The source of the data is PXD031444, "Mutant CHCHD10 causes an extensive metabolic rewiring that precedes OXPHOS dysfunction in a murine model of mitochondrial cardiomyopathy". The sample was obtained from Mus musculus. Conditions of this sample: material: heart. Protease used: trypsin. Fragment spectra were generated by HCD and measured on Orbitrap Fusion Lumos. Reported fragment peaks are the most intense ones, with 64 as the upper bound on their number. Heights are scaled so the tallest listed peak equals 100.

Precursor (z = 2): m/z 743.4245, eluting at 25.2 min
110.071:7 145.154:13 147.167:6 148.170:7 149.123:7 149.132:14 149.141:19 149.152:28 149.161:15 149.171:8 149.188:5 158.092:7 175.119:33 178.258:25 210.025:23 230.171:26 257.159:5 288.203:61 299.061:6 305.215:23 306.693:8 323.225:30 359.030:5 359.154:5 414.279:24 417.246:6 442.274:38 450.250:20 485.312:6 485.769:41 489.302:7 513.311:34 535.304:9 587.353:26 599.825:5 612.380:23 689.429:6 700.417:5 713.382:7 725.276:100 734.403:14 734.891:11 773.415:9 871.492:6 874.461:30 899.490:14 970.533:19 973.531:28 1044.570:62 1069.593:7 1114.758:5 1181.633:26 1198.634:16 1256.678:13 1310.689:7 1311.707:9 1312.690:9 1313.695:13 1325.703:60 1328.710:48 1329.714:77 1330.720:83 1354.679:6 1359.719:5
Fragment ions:
  175.119 y1
  288.203 y2
  417.246 y3
  587.353 y5
  773.415 y7
  874.461 y8
  973.531 y9
  1044.570 y10
  442.274 b1
  513.311 b2
  612.380 b3
  899.490 b6
  450.250 b6(2+)
  970.533 b7
  485.769 b7(2+)
  1069.593 b8
  535.304 b8(2+)
  1198.634 b9
  599.825 b9(2+)
  158.092 y1-17
  414.279 a1
  485.312 a2
  871.492 a6
  359.154 int TGEA
  110.071 immonium H
  305.215 tag ion
Possible peptides:
1. (+304.21)-HAVTGEAVELR	0.99
Modifications: a TMTpro tag on the N-terminus
Chemical formula: C58[13C]7H109N17[15N]2O20
Cleavages seen: 9 of 10
Protein match: Prostamide/prostaglandin F synthase (Prxl2b, Q9DB60)
Residues: 16-26
Protein's organism: Mus musculus
Residues the ladder does not order: G5-E6